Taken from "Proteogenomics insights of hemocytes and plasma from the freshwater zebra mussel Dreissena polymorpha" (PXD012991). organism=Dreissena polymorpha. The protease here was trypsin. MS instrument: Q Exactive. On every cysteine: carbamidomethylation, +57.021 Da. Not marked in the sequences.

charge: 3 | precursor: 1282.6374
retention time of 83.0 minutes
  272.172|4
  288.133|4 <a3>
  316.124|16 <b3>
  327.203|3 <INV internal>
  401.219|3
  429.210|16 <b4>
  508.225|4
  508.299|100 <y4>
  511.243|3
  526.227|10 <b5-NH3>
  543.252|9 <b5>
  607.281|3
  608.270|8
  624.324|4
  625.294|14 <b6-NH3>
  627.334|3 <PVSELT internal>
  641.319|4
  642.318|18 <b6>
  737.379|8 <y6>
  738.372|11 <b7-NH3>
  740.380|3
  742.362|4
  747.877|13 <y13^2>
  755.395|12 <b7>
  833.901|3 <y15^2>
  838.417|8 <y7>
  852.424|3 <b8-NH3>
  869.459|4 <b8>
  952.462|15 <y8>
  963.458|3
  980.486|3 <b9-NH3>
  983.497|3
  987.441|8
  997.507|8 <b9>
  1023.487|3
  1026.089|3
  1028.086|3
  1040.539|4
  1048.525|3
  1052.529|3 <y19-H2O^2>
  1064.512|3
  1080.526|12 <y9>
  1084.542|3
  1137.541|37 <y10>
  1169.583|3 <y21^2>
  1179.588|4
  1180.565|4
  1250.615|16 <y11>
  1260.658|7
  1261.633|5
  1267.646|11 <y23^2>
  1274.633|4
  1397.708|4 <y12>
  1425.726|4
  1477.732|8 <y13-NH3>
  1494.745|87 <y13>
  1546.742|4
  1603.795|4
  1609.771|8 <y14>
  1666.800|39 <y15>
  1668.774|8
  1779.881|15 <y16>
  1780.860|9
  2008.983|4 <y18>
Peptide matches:
* NSNINVLNQTVDPVSELTQIGDPFLGQNTNDPHVR	confident, 99%
Chemical formula: C164H261N49O58; Error: -2.0 ppm; Explained intensity: 81%; Cleavages seen: 22 of 34; Precursor neutral mass: 3844.890 Da